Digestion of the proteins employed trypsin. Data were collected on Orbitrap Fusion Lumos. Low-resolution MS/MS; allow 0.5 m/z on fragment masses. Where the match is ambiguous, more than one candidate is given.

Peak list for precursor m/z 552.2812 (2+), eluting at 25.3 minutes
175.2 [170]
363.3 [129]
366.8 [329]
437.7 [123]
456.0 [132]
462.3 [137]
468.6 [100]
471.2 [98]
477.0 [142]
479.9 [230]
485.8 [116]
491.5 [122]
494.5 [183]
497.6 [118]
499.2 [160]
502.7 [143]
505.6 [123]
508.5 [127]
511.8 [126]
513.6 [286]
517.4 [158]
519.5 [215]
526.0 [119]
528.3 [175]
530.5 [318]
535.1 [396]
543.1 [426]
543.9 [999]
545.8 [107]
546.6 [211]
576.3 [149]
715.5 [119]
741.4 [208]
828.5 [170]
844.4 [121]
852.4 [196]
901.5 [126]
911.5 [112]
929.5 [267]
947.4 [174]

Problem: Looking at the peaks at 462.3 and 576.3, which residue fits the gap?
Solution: Peak-to-peak difference 114.0; matches asparagine (N), residue mass 114.0.

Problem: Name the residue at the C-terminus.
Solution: Arginine (R)

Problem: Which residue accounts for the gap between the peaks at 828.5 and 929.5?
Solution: The difference is 101.0, which corresponds to threonine (T), residue mass 101.0.

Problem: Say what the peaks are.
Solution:
y1 175.2
y3 363.3
y6^2 366.8
y4 462.3
b5 528.3
parent-H2O^2 543.1
y5 576.3
b7 741.4
b8 828.5
a9 901.5
b9-H2O 911.5
b9 929.5

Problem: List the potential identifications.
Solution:
  AGNERNVSTR	firm, 99%

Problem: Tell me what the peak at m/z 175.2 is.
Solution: m/z 175.2, ion y1, the last residue (R), charge 1+.

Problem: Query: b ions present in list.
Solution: b5, b7, b8 and b9.

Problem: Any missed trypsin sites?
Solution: The count is 1, after R5.

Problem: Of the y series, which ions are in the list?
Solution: y1, y3, y4, y5 and y6.